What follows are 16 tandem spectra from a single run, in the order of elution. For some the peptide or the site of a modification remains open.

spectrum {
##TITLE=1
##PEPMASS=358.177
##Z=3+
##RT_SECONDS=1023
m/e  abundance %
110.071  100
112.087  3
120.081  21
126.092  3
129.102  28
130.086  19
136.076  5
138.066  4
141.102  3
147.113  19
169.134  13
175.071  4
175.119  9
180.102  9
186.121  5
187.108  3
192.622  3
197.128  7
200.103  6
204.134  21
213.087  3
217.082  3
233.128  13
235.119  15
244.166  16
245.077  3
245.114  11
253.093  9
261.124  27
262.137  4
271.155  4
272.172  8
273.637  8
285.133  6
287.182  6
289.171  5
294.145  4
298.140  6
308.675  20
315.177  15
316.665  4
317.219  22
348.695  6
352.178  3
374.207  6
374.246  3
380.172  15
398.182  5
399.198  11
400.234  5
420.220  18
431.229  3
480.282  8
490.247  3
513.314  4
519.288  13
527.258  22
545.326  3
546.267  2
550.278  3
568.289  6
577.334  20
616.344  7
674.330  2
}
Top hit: (+57.02)-RTPDFHDK, 65%
Assignments: 110.07 imm(H), 129.10 y1-H2O, 527.26 b4, 120.08 imm(F), 147.11 y1, 130.09 y1-NH3, 315.18 b2, 245.11 y2-NH3, 399.20 y3, 273.64 y4 2+, 287.18 a2, 200.10 y3 2+, 262.14 y2, 112.09 imm(R-NH3), 674.33 b5, 546.27 y4

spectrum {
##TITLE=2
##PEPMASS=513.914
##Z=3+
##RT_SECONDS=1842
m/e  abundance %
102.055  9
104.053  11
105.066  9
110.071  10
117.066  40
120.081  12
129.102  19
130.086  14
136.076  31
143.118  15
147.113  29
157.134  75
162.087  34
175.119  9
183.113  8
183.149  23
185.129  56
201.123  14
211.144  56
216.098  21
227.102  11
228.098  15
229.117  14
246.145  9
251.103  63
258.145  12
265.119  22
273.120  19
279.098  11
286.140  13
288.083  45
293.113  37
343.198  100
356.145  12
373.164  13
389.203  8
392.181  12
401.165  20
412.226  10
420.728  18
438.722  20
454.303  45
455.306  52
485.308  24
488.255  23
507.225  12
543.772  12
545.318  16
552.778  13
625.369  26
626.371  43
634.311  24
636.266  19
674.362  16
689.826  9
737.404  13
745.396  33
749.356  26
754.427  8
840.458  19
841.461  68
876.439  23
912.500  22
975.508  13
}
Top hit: (+57.02)-SQYEVMAEQNRK, 60%
Assignments: 117.07 a1, 745.40 y6, 136.08 imm(Y), 147.11 y1, 634.31 y10 2+, 876.44 y7, 488.26 y8 2+, 438.72 y7 2+, 273.12 b2, 129.10 y1-H2O, 674.36 y5, 545.32 y4, 130.09 y1-NH3, 552.78 y9 2+, 975.51 y8, 392.18 YEV internal, 543.77 y9-H2O 2+, 104.05 imm(M), 689.83 y11-NH3 2+, 102.06 imm(E)

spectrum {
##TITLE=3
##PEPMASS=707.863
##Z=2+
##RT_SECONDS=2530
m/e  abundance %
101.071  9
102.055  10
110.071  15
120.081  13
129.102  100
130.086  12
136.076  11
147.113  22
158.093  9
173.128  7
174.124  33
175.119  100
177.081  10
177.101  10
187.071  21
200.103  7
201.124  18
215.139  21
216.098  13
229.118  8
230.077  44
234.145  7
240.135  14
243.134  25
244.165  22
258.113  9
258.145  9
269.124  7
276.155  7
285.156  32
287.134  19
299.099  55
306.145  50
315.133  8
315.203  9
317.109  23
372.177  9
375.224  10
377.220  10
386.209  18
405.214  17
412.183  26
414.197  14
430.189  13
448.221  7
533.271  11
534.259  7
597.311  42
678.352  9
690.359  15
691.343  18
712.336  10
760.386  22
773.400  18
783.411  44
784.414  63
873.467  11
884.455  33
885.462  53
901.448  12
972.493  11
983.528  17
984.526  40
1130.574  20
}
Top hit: (+57.02)-VQEQLGNDVVEK, 75%
Assignments: 129.10 a1, 285.16 b2, 147.11 y1, 760.39 y7, 1130.57 y10, 414.20 b3, 130.09 y1-NH3, 873.47 y8, 102.06 imm(E), 375.22 y3, 101.07 imm(Q), 258.15 y2-H2O, 276.16 y2

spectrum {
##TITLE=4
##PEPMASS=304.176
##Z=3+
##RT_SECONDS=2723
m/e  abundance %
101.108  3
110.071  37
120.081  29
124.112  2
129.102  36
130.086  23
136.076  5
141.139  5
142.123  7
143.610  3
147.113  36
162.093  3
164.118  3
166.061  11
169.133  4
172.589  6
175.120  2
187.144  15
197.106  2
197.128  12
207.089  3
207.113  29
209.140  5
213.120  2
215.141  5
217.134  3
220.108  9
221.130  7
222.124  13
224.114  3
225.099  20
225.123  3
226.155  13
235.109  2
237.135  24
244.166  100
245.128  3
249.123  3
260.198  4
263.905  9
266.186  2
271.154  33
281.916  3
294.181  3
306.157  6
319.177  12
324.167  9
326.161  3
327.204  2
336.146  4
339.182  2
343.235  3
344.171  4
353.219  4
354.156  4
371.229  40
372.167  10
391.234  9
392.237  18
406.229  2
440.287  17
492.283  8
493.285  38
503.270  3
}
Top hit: VHSFPT(-18.01)LK, 90%
Formula: C44H67N11O10 | Bond coverage: 7 of 7 | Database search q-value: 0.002
Assignments: 110.07 imm(H), 147.11 y1, 129.10 y1-H2O, 271.15 y7 3+, 120.08 imm(F), 237.14 b2, 130.09 y1-NH3, 440.29 y4, 372.17 HSF internal, 324.17 b3, 306.16 b3-H2O, 209.14 a2, 354.16 HSF-H2O internal, 260.20 y2, 343.24 y3, 294.18 y5 2+, 101.11 imm(K), 406.23 y7 2+

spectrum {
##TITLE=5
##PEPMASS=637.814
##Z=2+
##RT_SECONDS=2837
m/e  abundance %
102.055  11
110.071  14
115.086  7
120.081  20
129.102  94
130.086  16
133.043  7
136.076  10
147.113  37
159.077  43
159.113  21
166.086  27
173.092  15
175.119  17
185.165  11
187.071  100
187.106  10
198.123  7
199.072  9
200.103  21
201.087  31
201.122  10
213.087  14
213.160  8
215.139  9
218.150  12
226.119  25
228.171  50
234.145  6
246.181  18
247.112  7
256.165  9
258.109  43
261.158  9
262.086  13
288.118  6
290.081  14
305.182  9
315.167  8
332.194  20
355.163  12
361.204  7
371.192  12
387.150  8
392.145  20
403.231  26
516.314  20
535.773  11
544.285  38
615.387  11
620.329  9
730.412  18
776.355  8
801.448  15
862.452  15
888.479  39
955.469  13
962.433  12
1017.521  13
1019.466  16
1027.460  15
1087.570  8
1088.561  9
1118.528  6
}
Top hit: (+57.02)-VVDLM(+15.99)AHMASK, 50%; or (+57.02)-VVDLMAHM(+15.99)ASK, 20%
Localization is not certain.
Assignments (top candidate): 129.10 a1, 228.17 a2, 147.11 y1, 130.09 y1-NH3, 1019.47 y9, 110.07 imm(H), 955.47 y9-CH4SO, 371.19 b3, 305.18 y3, 256.17 b2, 234.15 y2, 1118.53 y10

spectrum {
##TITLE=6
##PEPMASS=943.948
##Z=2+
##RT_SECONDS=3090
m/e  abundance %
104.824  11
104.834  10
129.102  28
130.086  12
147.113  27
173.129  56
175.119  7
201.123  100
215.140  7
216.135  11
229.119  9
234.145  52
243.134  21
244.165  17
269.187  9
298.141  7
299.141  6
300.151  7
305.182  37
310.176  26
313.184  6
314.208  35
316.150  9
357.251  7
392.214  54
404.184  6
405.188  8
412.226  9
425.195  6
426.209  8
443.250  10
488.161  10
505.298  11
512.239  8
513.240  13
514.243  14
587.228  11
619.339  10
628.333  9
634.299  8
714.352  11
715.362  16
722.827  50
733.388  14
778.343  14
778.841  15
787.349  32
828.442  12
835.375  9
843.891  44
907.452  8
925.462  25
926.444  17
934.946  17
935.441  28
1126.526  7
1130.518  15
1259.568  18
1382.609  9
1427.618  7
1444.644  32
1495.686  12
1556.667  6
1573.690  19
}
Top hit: SLLEGQED(-18.01)HYNNLSASK, 85%
Formula: C80H123N23O30 | Bond coverage: 12 of 16 | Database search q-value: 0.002 | Source protein: Keratin, type I cytoskeletal 19 (KRT19, P08727) | Location: 382-398 | Organism: Homo sapiens
Assignments: 201.12 b2, 173.13 a2, 392.21 y4, 234.15 y2, 722.83 y13 2+, 843.89 y15 2+, 305.18 y3, 314.21 b3, 1444.64 y13, 787.35 y14 2+, 935.44 p-NH3 2+, 129.10 y1-H2O, 147.11 y1, 243.13 LE internal, 1573.69 y14, 1259.57 y11, 934.95 p-H2O 2+, 778.84 y14-NH3 2+, 1130.52 y10, 733.39 y7, 778.34 y14-H2O 2+, 130.09 y1-NH3, 1495.69 b13, 216.14 y2-H2O, 505.30 y5, 619.34 y6, 443.25 b4, 628.33 b6, 1382.61 b12, 835.38 y15-NH3 2+, 1427.62 y13-NH3, 215.14 LE-CO internal, 1556.67 y14-NH3

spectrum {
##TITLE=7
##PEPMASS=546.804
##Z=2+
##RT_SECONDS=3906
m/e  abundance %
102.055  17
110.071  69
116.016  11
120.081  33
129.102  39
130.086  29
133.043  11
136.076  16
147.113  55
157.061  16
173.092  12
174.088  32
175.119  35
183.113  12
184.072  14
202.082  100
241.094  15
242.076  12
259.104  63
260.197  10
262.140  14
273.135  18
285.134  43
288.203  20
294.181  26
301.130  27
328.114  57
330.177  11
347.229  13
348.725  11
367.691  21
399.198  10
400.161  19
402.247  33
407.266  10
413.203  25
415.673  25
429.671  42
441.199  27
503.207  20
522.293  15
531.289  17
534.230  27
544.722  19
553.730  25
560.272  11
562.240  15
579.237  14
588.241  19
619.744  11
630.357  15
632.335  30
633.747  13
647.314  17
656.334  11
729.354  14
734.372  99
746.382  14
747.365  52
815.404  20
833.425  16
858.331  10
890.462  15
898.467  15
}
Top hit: EVGE(-18.01)HLVSIK, 45%; or E(-18.01)VGEHLVSIK, 45%
Localization is not certain.
Assignments (top candidate): 110.07 imm(H), 147.11 y1, 129.10 y1-H2O, 130.09 y1-NH3, 534.23 b5, 815.40 b8-H2O, 647.31 b6, 102.06 a1, 746.38 b7, 347.23 y3, 348.73 y6 2+, 260.20 y2

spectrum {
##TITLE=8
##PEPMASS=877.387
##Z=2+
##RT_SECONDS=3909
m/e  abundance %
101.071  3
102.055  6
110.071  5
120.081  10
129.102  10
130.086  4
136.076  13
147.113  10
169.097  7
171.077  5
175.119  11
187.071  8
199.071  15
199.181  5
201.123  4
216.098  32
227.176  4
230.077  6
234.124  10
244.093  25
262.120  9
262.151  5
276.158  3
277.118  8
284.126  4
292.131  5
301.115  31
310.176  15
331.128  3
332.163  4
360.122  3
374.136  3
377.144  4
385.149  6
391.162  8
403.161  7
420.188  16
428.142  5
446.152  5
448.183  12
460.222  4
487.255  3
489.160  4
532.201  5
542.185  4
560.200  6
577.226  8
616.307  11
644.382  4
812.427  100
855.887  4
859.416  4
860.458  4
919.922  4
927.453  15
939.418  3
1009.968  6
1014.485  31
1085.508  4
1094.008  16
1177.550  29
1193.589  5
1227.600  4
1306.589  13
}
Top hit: ADNFEYSDPVD(-18.01)GSISR, 65%; or ADNFEYSDPVDGS(-18.01)ISR, 20%
Localization is not certain.
Source protein: Phosphoglucomutase-1 (PGM1, P36871) | Location: 471-486 | Organism: Homo sapiens
Assignments (top candidate): 812.43 y8, 1014.49 y10, 301.12 b3, 1177.55 y11, 420.19 a4, 927.45 y9, 136.08 imm(Y), 1306.59 y12, 448.18 b4, 616.31 y6, 175.12 y1, 120.08 imm(F), 234.12 NF-CO internal, 262.12 NF internal, 277.12 FE internal, 391.16 NFE internal, 187.07 b2, 577.23 b5, 560.20 b5-NH3, 102.06 imm(E), 230.08 DN internal, 262.15 y2, 377.14 DNF internal, 201.12 SI internal

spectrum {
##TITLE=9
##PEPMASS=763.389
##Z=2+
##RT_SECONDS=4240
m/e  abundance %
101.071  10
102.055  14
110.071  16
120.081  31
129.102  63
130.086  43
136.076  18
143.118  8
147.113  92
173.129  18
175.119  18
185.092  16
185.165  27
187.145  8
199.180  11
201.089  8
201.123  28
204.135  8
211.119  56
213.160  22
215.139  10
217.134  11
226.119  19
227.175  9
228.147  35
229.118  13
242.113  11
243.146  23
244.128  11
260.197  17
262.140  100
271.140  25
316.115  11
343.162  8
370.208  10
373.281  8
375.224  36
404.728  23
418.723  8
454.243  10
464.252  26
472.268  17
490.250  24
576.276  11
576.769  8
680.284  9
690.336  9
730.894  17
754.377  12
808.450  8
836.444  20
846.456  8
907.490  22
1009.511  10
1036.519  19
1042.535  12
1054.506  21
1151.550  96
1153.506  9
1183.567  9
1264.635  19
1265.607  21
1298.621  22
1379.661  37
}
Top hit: ARPFPD(-18.01)GLAEDIDK, 85%
Formula: C68H104N18O22 | Bond coverage: 8 of 13 | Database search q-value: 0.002
Assignments: 262.14 y2, 1151.55 b11, 147.11 y1, 129.10 y1-H2O, 211.12 b2-NH3, 130.09 y1-NH3, 1379.66 b13, 375.22 y3, 228.15 b2, 120.08 imm(F), 201.12 DI-CO internal, 490.25 y4, 907.49 b9, 1298.62 y12, 1054.51 y10, 836.44 b8, 1036.52 b10, 1264.64 b12, 472.27 b4, 102.06 imm(E), 229.12 DI internal, 754.38 p-H2O 2+, 316.12 AED internal, 244.13 y2-H2O, 576.28 b11 2+, 454.24 b9 2+, 1183.57 y11-H2O, 690.34 y6, 201.09 AE internal, 418.72 b8 2+, 808.45 a8

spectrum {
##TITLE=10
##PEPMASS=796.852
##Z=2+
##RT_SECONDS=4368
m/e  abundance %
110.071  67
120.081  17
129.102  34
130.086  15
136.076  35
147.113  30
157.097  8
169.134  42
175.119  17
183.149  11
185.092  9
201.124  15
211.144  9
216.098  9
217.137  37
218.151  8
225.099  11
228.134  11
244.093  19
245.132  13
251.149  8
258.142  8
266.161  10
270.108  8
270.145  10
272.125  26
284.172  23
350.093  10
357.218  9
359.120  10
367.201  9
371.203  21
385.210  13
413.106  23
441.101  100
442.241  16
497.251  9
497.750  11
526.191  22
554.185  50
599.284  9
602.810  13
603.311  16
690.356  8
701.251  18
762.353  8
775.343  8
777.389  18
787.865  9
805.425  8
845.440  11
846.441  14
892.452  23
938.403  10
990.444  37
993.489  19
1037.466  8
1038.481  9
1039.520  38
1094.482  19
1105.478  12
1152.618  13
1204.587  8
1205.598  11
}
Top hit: C(+39.99)C(+57.02)HLFSTYVASHK, 75%
Assignments: 441.10 b3, 110.07 imm(H), 554.19 b4, 1039.52 y9, 136.08 imm(Y), 129.10 y1-H2O, 147.11 y1, 413.11 a3, 892.45 y8, 284.17 y2, 526.19 a4, 371.20 y3, 701.25 b5, 120.08 imm(F), 442.24 y4, 130.09 y1-NH3, 225.10 SH internal, 266.16 y2-H2O, 251.15 HL internal, 805.43 y7

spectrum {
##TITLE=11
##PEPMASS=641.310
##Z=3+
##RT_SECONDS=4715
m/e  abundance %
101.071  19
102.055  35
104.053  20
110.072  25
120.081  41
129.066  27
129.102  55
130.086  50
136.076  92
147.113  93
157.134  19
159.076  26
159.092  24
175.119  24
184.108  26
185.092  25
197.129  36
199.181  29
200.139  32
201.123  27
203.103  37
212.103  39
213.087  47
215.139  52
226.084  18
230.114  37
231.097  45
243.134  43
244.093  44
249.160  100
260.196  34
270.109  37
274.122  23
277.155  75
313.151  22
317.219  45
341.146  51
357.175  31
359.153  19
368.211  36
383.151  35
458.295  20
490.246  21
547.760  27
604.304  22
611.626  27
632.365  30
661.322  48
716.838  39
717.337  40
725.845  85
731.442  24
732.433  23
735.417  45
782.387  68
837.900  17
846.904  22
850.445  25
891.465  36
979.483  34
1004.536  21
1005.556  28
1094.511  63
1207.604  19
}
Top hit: AGTQ(+0.98)IENIDEDFRDGLK, 99%
Formula: C81H128N22O32 | Bond coverage: 13 of 16 | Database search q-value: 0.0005
Assignments: 147.11 y1, 725.85 y12 2+, 782.39 y13 2+, 1094.51 y9, 129.10 y1-H2O, 215.14 Q(+0.98)I-CO internal, 341.15 b4-H2O, 130.09 y1-NH3, 661.32 y11 2+, 213.09 TQ(+0.98)-H2O internal, 317.22 y3, 735.42 y6, 231.10 TQ(+0.98) internal, 244.09 EN internal, 243.13 Q(+0.98)I internal, 120.08 imm(F), 717.34 y12-NH3 2+, 716.84 y12-H2O 2+, 212.10 b3-H2O, 203.10 TQ(+0.98)-CO internal, 230.11 b3, 368.21 y6 2+, 102.06 imm(E), 979.48 y8, 260.20 y2, 357.18 IEN internal, 547.76 y9 2+, 129.07 b2, 159.08 GT internal, 850.45 y7, 604.30 y10 2+, 846.90 y14 2+, 490.25 y8 2+, 101.07 a2, 359.15 b4, 1207.60 y10, 226.08 EN-H2O internal, 837.90 y14-H2O 2+

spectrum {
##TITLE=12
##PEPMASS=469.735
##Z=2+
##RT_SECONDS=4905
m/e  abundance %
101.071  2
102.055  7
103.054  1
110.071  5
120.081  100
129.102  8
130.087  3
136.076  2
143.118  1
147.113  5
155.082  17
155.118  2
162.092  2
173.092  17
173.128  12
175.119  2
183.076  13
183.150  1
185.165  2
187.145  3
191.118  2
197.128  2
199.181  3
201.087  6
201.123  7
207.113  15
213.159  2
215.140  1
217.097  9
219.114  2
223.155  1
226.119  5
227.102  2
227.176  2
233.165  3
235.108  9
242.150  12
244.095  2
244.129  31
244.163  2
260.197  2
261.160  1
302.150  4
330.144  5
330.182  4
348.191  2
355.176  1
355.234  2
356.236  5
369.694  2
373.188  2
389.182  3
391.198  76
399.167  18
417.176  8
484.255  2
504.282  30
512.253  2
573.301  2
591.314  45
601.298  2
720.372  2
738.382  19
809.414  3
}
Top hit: EAFSLFD(-18.01)K, 90%
Formula: C45H63N9O13 | Bond coverage: 7 of 7 | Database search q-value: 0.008
Assignments: 120.08 imm(F), 391.20 y3, 591.31 y5, 244.13 y2, 504.28 y4, 738.38 y6, 173.09 a2, 207.11 FS-CO internal, 183.08 b2-H2O, 173.13 SL-CO internal, 217.10 FS-H2O internal, 235.11 FS internal, 417.18 b4-H2O, 129.10 y1-H2O, 201.12 SL internal, 102.06 a1, 201.09 b2, 330.14 b3-H2O, 226.12 y2-H2O, 147.11 y1, 330.18 FSL-H2O internal, 233.17 LF-CO internal, 130.09 y1-NH3, 809.41 y7, 227.10 y2-NH3, 720.37 y6-H2O, 191.12 AF-CO internal, 373.19 y3-H2O, 573.30 y5-H2O, 348.19 FSL internal, 219.11 AF internal, 369.69 y6 2+, 261.16 LF internal

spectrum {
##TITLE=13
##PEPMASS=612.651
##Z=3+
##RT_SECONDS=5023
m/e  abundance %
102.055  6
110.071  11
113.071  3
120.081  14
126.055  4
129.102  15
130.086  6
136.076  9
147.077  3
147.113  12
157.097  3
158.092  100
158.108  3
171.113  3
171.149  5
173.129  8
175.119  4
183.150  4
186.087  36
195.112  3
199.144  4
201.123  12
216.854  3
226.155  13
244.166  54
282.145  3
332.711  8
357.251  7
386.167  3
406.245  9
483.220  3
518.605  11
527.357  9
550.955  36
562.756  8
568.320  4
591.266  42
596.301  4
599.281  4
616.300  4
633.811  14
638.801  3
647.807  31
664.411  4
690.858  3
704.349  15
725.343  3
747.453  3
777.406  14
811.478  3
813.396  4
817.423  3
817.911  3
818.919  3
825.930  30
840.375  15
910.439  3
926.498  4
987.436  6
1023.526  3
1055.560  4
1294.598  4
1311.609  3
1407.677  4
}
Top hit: (+57.02)-GAPPSSNIEDFHGLLPK, 70%
Assignments: 158.09 a2, 244.17 y2, 186.09 b2, 550.96 y15 3+, 825.93 y15 2+, 129.10 y1-H2O, 777.41 y14 2+, 120.08 imm(F), 226.16 y2-H2O, 147.11 y1, 518.61 y14 3+, 110.07 imm(H), 406.25 y7 2+, 527.36 y5, 332.71 y6 2+, 357.25 y3, 130.09 y1-NH3, 102.06 imm(E), 1055.56 y9, 596.30 PPSSNI internal, 926.50 y8, 664.41 y6, 817.42 y15-NH3 2+, 483.22 PPSSN internal, 171.11 GL internal, 811.48 y7, 910.44 b9, 282.15 PPS internal, 195.11 PP internal, 386.17 PSSN internal

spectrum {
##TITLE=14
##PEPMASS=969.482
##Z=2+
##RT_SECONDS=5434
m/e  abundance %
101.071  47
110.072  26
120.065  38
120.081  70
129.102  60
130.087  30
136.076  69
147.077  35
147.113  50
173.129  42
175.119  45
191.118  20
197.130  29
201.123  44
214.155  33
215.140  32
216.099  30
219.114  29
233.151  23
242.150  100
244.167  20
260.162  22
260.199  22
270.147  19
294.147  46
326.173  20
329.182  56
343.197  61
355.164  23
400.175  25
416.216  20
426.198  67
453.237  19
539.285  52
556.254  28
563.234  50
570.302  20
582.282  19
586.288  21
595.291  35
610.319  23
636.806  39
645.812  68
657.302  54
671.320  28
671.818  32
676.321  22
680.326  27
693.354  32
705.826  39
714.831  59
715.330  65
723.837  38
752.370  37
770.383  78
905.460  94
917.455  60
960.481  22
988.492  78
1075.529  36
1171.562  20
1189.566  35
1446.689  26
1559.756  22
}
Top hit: FAAEHTIFASNTSSLQIT, 99%
Formula: C86H132N22O29 | Bond coverage: 11 of 17 | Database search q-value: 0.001
Assignments: 242.15 LQ internal, 988.49 b9, 770.38 b7, 120.08 imm(F), 645.81 b12 2+, 343.20 y3-H2O, 917.46 b8, 329.18 SLQ internal, 657.30 b6, 101.07 imm(Q), 201.12 SL internal, 173.13 SL-CO internal, 636.81 b12-H2O 2+, 723.84 b14-H2O 2+, 120.07 y1, 752.37 b7-H2O, 1075.53 b10, 1189.57 b11, 595.29 b11 2+, 214.16 LQ-CO internal, 215.14 y2-H2O, 216.10 NT internal, 219.11 b2, 556.25 b5, 680.33 b13-H2O 2+, 110.07 imm(H), 233.15 y2, 960.48 p-H2O 2+, 1559.76 b15-H2O, 586.29 b11-H2O 2+, 191.12 a2, 416.22 SSLQ internal, 1171.56 b11-H2O

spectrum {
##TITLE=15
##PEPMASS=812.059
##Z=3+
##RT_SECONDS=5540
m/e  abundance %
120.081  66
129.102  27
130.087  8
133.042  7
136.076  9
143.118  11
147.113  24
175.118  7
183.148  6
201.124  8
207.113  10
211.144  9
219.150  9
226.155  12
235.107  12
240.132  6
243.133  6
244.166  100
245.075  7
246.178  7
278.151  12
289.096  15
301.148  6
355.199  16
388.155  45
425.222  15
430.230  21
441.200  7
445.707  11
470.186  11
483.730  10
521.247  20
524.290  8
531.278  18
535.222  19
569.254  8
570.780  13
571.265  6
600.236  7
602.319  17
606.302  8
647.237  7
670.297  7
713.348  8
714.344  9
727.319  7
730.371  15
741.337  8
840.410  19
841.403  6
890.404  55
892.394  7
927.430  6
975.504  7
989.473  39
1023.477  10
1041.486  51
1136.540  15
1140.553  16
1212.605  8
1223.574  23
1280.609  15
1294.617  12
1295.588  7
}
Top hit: VPEDQTGLSGGVASFVC(+57.02)QATGEPK, 98%
Formula: C103H164N28O38S | Bond coverage: 16 of 23 | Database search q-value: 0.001
Assignments: 244.17 y2, 120.08 imm(F), 890.40 y8, 1041.49 b11, 989.47 y9, 129.10 y1-H2O, 147.11 y1, 1223.57 y11, 430.23 y4, 840.41 b8, 531.28 y5, 602.32 y6, 1140.55 b12, 355.20 y3-H2O, 1136.54 y10, 289.10 C(+57.02)Q internal, 1280.61 b14-H2O, 730.37 y7, 1294.62 y12, 226.16 y2-H2O, 235.11 SF internal, 445.71 y8 2+, 470.19 PEDQ internal, 207.11 SF-CO internal, 1023.48 b11-H2O, 130.09 y1-NH3, 713.35 y7-NH3, 201.12 LS internal, 569.25 b5, 727.32 b7, 441.20 b4, 245.08 ED internal, 133.04 imm(C(cam)), 301.15 QAT internal

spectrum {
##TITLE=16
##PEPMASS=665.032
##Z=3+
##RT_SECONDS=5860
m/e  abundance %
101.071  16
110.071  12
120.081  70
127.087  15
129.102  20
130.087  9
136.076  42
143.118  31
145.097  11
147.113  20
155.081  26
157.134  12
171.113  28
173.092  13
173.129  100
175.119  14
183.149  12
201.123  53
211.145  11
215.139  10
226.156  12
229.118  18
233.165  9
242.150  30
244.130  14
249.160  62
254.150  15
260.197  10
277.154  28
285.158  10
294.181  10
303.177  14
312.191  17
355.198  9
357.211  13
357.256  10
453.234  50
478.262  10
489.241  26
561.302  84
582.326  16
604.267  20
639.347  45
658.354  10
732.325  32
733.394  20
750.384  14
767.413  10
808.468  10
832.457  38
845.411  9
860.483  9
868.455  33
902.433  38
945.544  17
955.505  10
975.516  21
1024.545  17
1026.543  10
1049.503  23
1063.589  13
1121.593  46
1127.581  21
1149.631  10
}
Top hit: YILGNPLTPGVTQGPQID(-18.01)K, 90%
Formula: C91H145N23O27 | Bond coverage: 12 of 18 | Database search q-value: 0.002 | Source protein: Aldehyde dehydrogenase 1A1 (ALDH1A1, P00352) | Location: 330-348 | Organism: Homo sapiens
Assignments: 561.30 b5, 249.16 a2, 1121.59 y11, 639.35 y6, 136.08 imm(Y), 868.46 y8, 277.15 b2, 129.10 y1-H2O, 147.11 y1, 1024.55 y10, 312.19 PLT internal, 582.33 y5, 101.07 imm(Q), 254.15 PGV internal, 750.38 y7-NH3, 244.13 y2, 357.21 y3, 767.41 y7, 294.18 PLT-H2O internal, 285.16 LGN internal, 658.35 b6, 130.09 y1-NH3, 355.20 TPGV internal

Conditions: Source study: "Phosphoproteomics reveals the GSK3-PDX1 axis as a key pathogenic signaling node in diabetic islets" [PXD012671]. The study's record names Homo sapiens and Mus musculus. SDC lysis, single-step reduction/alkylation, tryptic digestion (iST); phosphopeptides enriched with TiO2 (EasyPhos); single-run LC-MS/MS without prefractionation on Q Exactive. Sample conditions: material: pancreatic islets. Digested with trypsin. Fragment spectra were generated by HCD and measured on Q Exactive.